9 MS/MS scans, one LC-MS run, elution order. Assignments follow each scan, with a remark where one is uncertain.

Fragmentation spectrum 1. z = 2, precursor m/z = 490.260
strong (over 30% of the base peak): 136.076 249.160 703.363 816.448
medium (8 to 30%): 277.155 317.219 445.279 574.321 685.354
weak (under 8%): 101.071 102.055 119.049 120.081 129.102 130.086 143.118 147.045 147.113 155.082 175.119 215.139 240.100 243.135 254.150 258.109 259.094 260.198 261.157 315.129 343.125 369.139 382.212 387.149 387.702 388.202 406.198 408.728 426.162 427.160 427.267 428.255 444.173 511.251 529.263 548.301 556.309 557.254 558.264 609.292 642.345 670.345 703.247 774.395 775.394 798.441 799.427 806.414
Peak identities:
147.113 y_1
260.198 y_2
317.219 y_3
445.279 y_4
574.321 y_5
703.363 y_6
816.448 y_7
408.728 y_7++
277.155 b_2
406.198 b_3
129.102 y_1-H2O
130.086 y_1-NH3
427.267 y_4-H2O
428.255 y_4-NH3
556.309 y_5-H2O
685.354 y_6-H2O
798.441 y_7-H2O
799.427 y_7-NH3
249.160 a_2
215.139 LE-CO internal
240.100 EQ-H2O internal
243.135 LE internal
258.109 EQ internal
259.094 EE internal
315.129 EQG internal
369.139 EEQ-H2O internal
387.149 EEQ internal
444.173 EEQG internal
101.071 immonium Q
102.055 immonium E
136.076 immonium Y
Sequence: YLEEQGIK
Certainty: near certain, 99%
Share of listed intensity explained: 89%
Protein's organism: Methanococcus maripaludis

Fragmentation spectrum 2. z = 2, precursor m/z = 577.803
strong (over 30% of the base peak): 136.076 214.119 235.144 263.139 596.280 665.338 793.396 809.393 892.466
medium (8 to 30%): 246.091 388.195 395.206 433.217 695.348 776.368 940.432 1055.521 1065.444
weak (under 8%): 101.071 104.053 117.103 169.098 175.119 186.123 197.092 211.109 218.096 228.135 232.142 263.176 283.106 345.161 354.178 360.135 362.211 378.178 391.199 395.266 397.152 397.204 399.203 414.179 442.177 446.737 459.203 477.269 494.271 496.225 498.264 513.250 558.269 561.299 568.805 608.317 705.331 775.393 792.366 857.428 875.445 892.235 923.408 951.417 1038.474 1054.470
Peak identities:
175.119 y_1
395.206 y_3
494.271 y_4
608.317 y_5
665.338 y_6
793.396 y_7
397.204 y_7++
892.466 y_8
446.737 y_8++
1055.521 y_9
263.139 b_2
362.211 b_3
378.178 y_3-NH3
776.368 y_7-NH3
875.445 y_8-NH3
235.144 a_2
568.805 precursor-H2O++
228.135 VQ internal
391.199 YVQ internal
399.203 VQGN internal
101.071 immonium Q
136.076 immonium Y
Sequence: VYVQGNVGYR
Certainty: near certain, 99%
Share of listed intensity explained: 66%
Protein's organism: Methanococcus maripaludis
Likely co-fragmented peptide: VNMNVYSNGR, charge 2, m/z 577.28; its peaks: b_2 214.119, y_2 232.142, b_3 345.161, y_4 433.217, b_4 459.203, b_5 558.269, y_5 596.280, y_6 695.348, y_7 809.393, y_8 940.432, y_9 1054.470

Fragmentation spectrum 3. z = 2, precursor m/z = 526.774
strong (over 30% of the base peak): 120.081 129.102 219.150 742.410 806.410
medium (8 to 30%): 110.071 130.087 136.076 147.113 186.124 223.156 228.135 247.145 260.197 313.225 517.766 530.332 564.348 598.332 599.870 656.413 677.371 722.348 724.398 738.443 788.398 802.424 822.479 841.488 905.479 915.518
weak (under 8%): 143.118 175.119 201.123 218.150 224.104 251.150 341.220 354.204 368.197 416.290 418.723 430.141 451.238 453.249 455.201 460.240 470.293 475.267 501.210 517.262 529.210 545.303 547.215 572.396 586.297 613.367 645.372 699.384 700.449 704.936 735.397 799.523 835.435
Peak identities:
147.113 y_1
260.197 y_2
416.290 y_4
530.332 y_5
677.371 y_6
806.410 y_7
905.479 y_8
247.145 b_2
129.102 y_1-H2O
130.087 y_1-NH3
613.367 y_6-CH4SO
742.410 y_7-CH4SO
788.398 y_7-H2O
219.150 a_2
517.766 precursor-H2O++
120.081 immonium F
Sequence: FVEM[Oxidation]NGVIK
Certainty: very likely, 90%
Share of listed intensity explained: 56%
Protein's organism: Methanococcus maripaludis

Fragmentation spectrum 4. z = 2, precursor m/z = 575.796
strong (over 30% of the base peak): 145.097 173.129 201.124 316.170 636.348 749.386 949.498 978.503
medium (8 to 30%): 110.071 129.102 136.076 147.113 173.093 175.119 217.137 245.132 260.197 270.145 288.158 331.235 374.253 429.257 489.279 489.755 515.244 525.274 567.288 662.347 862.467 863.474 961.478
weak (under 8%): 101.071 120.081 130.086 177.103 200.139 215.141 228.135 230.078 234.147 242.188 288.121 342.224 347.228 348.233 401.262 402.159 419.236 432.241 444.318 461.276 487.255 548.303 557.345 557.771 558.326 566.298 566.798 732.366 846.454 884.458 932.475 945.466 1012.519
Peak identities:
175.119 y_1
374.253 y_3
489.279 y_4
636.348 y_5
863.474 y_7
432.241 y_7++
978.503 y_8
489.755 y_8++
525.274 y_9++
173.093 b_2
288.121 b_3
402.159 b_4
515.244 b_5
846.454 y_7-NH3
961.478 y_8-NH3
145.097 a_2
487.255 a_5
566.798 precursor-H2O++
567.288 precursor-NH3++
120.081 immonium F
Sequence: TADNLFDAKR
Certainty: near certain, 99%
Share of listed intensity explained: 34%
Protein's organism: Methanococcus maripaludis

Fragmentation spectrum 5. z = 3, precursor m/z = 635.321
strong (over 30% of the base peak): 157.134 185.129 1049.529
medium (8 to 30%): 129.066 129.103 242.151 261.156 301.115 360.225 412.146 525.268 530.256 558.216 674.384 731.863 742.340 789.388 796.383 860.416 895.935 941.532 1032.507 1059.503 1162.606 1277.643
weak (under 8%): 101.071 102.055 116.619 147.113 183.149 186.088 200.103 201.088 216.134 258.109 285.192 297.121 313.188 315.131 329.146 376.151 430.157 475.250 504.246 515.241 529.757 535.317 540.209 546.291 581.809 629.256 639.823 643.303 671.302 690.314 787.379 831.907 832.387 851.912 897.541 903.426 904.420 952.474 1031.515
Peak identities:
147.113 y_1
261.156 y_2
360.225 y_3
475.250 y_4
546.291 y_5
674.384 y_6
1049.529 y_9
525.268 y_9++
1162.606 y_10
581.809 y_10++
1277.643 y_11
731.863 y_13++
796.383 y_14++
831.907 y_15++
860.416 y_16++
895.935 y_17++
185.129 b_2
242.151 b_3
313.188 b_4
742.340 b_8
952.474 b_10
129.103 y_1-H2O
1031.515 y_9-H2O
1032.507 y_9-NH3
787.379 y_14-H2O++
157.134 a_2
285.192 a_4
129.066 AG internal
186.088 GQ internal
200.103 AGA internal
201.088 AE internal
258.109 GAE internal
297.121 EGQ-H2O internal
301.115 GQD internal
315.131 EGQ internal
329.146 DVN internal
376.151 PYD internal
430.157 EGQD internal
504.246 PYDK internal
690.314 PYDKAD internal
101.071 immonium Q
102.055 immonium E
Sequence: IAGAEGQDIPYDKADVNK
Certainty: near certain, 99%
Share of listed intensity explained: 77%
Protein's organism: Methanococcus maripaludis

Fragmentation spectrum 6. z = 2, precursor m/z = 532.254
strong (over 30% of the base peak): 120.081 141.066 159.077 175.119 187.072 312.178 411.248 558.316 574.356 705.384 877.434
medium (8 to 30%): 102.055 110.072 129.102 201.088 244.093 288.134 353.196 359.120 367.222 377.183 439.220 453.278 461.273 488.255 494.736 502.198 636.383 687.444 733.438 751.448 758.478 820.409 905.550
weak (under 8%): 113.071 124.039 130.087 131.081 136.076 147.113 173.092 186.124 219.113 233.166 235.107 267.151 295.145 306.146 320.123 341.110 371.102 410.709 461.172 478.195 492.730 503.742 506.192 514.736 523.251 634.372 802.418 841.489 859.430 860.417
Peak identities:
175.119 y_1
312.178 y_2
411.248 y_3
558.316 y_4
705.384 y_5
353.196 y_5++
820.409 y_6
410.709 y_6++
877.434 y_7
439.220 y_7++
503.742 y_8++
187.072 b_2
244.093 b_3
359.120 b_4
506.192 b_5
859.430 y_7-H2O
494.736 y_8-H2O++
341.110 b_4-H2O
159.077 a_2
478.195 a_5
523.251 precursor-H2O++
267.151 FF-CO internal
295.145 FF internal
320.123 GDF internal
102.055 immonium E
110.072 immonium H
120.081 immonium F
Sequence: GEGDFFVHR
Certainty: near certain, 99%
Share of listed intensity explained: 60%
Protein's organism: Methanococcus maripaludis
Likely co-fragmented peptide: GTFAILGKEK, charge 2, m/z 532.31; its peaks: y_1 147.113, b_3 306.146, b_4 377.183, y_4 461.273, y_5 574.356, y_6 687.444, y_7 758.478, y_8 905.550

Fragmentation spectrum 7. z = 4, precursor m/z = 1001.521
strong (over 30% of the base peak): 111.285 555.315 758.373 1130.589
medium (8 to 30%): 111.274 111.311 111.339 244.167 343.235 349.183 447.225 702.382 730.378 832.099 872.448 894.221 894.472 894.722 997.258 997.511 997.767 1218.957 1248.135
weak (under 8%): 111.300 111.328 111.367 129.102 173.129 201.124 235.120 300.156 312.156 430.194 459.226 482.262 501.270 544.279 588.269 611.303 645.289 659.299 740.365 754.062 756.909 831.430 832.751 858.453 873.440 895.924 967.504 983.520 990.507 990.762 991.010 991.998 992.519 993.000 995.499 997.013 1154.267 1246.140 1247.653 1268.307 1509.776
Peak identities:
349.183 y_3
756.909 y_13++
1130.589 y_20++
754.062 y_20+++
1247.653 y_22++
832.099 y_22+++
1154.267 y_30+++
1268.307 y_33+++
201.124 b_2
430.194 b_4
1509.776 b_13
872.448 b_15++
1246.140 b_22++
1218.957 b_32+++
991.998 y_18-NH3++
173.129 a_2
997.013 precursor-H2O++++
997.258 precursor-NH3++++
997.511 precursor-NH3++++ isotope
997.767 precursor-NH3++++ 2nd isotope
Sequence: TVNDIPERPEVMKPHPYGLTTDELLHISRVTDSSR
Certainty: toss-up, 60%

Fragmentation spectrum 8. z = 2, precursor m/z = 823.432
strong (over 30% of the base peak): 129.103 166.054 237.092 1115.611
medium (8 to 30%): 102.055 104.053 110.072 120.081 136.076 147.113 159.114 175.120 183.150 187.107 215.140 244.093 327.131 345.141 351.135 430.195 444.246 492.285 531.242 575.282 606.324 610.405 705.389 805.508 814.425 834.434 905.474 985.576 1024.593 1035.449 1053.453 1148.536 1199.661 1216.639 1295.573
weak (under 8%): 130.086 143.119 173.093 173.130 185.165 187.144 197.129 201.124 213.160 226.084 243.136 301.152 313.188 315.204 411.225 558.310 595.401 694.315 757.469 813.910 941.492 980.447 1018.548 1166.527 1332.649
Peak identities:
147.113 y_1
492.285 y_4
606.324 y_5
705.389 y_6
834.434 y_7
905.474 y_8
1018.548 y_9
1115.611 y_10
558.310 y_10++
187.107 b_2
301.152 b_3
430.195 b_4
531.242 b_5
129.103 y_1-H2O
130.086 y_1-NH3
159.114 a_2
814.425 precursor-H2O++
327.131 NET-H2O internal
345.141 NET internal
411.225 PIAE internal
102.055 immonium E
120.081 immonium F
Sequence: SVNETPIAEVNPFTK
Certainty: near certain, 99%
Share of listed intensity explained: 48%
Protein's organism: Methanococcus maripaludis
Likely co-fragmented peptide: SVKEMMDMTLENAM[Oxidation], charge 2, m/z 823.35; its peaks: y_1 166.054, y_2 237.092, b_3 315.204, y_3 351.135, b_4 444.246, b_5 575.282, b_10 1166.527, b_11 1295.573

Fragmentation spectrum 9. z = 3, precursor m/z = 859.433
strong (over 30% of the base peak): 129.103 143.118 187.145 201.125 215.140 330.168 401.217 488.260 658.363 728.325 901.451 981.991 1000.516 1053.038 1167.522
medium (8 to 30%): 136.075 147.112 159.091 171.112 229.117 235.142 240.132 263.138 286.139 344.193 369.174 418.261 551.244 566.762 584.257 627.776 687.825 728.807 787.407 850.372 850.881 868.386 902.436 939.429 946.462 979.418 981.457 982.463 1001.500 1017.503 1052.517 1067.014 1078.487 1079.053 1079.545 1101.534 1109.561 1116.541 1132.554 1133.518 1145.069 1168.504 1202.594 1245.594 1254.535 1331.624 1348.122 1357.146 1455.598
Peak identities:
488.260 y_5
658.363 y_7
787.407 y_8
901.451 y_9
1000.516 y_10
1202.594 y_12
946.462 b_8
1132.554 b_9
566.762 b_9++
1245.594 b_10
687.825 b_11++
330.168 SIE internal
159.091 immonium W
Sequence: MDLEKSIEWIETTVNEGIGQGAR
Certainty: very likely, 90%
Share of listed intensity explained: 26%
Protein's organism: Methanococcus maripaludis

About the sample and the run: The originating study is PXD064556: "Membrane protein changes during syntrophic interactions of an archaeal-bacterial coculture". The study's record names Nitratidesulfovibrio vulgaris str. Hildenborough and Methanococcus maripaludis S2. Recorded for this sample: treatment: monoculture; material: whole cells; medium: CCMA medium, anaerobic, 37 °C; time: stationary phase. Cleavage enzyme: trypsin. Instrument: Orbitrap Exploris 480, HCD.